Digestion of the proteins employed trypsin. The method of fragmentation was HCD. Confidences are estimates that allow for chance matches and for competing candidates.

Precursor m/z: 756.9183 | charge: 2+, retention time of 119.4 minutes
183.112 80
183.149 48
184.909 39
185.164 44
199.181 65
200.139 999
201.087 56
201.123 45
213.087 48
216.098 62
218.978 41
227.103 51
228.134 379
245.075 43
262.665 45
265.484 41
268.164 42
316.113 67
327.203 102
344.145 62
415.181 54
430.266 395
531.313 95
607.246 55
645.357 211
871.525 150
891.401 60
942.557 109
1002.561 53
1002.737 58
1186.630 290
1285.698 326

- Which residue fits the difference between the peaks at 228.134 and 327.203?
  A difference of 99.069 is observed; it matches valine (V), residue mass 99.068.

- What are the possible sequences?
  {"NIVDEAIINTPSVK": "99%"}

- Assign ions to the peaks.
  200.139: a2, 201.087: internal EA, 216.098: internal NT, 228.134: b2, 245.075: internal DE, 316.113: internal DEA, 327.203: b3, 344.145: internal VDE, 415.181: internal VDEA, 430.266: y4, 531.313: y5, 645.357: y6, 871.525: y8, 942.557: y9, 1186.630: y11, 1285.698: y12